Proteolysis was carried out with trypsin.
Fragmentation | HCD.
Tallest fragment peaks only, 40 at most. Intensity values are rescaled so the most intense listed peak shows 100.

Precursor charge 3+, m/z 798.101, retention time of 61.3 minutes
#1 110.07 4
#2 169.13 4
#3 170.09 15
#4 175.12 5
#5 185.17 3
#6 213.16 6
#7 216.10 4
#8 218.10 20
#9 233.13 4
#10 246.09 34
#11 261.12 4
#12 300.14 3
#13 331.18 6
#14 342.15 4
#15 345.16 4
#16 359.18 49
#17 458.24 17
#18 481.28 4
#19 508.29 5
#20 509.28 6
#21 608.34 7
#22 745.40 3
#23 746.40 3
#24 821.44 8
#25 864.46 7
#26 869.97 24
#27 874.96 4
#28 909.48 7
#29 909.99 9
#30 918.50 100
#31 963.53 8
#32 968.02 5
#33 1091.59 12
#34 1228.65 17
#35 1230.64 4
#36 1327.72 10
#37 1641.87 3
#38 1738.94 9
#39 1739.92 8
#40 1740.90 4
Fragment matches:
mz,ion
175.12,y1 +R
508.29,y4 +YLG
864.46,y7 +NLE
963.53,y8 +V
1091.59,y9 +Q
1228.65,y10 +H
1327.72,y11 +V
1641.87,y15
821.44,y15^2
1738.94,y16 +P
869.97,y16^2
918.50,y17^2 +P
968.02,y18^2 +V
246.09,b2 +NM
359.18,b3 +L
458.24,b4 +V
909.48,y17-18^2
909.99,y17-17^2
342.15,b3-17
218.10,a2
331.18,a3
185.17,internal LV-28
213.16,internal LV
509.28,internal PPGSGI
110.07,immonium H
Putative peptide: NMLVVPPGSGIVHQVNLEYLGR [99%]
Modified residues: none; Calculated monoisotopic mass: 2391.2733 Da; Share of listed intensity explained: 84%; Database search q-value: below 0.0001; Precursor neutral mass: 2391.281 Da; Order not fixed by the main ion series: N1-M2, G8-I11, N16-E18, Y19-G21